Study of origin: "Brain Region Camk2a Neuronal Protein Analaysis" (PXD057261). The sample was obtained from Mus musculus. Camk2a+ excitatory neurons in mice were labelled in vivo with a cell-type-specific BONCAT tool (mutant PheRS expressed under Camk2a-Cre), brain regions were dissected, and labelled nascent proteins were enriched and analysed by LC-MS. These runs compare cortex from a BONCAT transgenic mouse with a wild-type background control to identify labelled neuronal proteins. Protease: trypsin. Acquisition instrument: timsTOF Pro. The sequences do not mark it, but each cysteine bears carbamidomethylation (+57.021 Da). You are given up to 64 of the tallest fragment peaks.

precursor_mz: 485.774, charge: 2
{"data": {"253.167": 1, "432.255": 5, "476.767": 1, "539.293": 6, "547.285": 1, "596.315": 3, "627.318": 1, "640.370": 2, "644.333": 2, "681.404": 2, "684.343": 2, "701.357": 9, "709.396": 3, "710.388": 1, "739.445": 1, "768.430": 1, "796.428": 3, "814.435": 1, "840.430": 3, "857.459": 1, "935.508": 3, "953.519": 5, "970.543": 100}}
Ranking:
1) LRGPDGLSR (prob. 0.99)
PTMs: none
Molecular formula: C40H71N15O13
Theoretical neutral mass: 969.5356 Da
Share of listed intensity explained: 90%
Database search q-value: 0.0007
Peptide ends: one end was not made by the enzyme
Residues the ladder does not order: none
Peak annotations: b2-NH3 253.167, y4 432.255, p-H2O 2+ 476.767, b5 539.293, y5 547.285, b6 596.315, y6-NH3 627.318, y6 644.333, a7 681.404, y7 701.357, b7 709.396, a8 768.430, b8 796.428, y8-NH3 840.430, y8 857.459, p 970.543